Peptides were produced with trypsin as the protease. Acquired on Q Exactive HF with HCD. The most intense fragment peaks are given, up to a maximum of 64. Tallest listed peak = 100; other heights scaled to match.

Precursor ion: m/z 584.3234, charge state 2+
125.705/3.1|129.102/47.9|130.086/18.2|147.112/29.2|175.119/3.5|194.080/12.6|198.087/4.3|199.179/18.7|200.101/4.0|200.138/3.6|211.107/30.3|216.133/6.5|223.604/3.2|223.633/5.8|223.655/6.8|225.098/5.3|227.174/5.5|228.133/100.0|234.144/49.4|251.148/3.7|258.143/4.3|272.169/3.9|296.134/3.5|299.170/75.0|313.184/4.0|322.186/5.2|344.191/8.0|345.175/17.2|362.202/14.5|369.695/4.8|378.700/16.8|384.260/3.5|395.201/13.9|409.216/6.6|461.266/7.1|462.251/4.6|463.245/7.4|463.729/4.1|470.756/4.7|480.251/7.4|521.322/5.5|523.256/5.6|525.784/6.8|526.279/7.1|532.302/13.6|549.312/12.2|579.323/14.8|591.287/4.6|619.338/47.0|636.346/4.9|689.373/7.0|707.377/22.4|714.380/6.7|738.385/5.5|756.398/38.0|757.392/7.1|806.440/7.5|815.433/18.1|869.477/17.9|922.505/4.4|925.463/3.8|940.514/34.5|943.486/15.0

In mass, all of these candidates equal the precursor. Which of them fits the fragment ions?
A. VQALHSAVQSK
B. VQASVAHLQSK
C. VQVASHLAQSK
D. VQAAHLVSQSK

The answer is A, VQALHSAVQSK. How many b and y ions match? 17 for A, 9 for B, 7 for C and 9 for D.

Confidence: high, 99%
Annotation: 147.112 (y1), 234.144 (y2), 362.202 (y3), 461.266 (y4), 532.302 (y5), 619.338 (y6), 756.398 (y7), 378.700 (y7++), 869.477 (y8), 940.514 (y9), 470.756 (y9++), 228.133 (b2), 299.170 (b3), 549.312 (b5), 636.346 (b6), 707.377 (b7), 806.440 (b8), 129.102 (y1-H2O), 130.086 (y1-NH3), 216.133 (y2-H2O), 344.191 (y3-H2O), 345.175 (y3-NH3), 258.143 (y5-NH3++), 738.385 (y7-H2O), 369.695 (y7-H2O++), 922.505 (y9-H2O), 462.251 (y9-NH3++), 525.784 (y10-H2O++), 526.279 (y10-NH3++), 211.107 (b2-NH3), 689.373 (b7-H2O), 200.138 (a2), 200.101 (int. QA), 225.098 (int. HS), 251.148 (int. LH), 296.134 (int. HSA), 313.184 (int. QAL), 322.186 (int. ALH), 395.201 (int. HSAV), 409.216 (int. ALHS)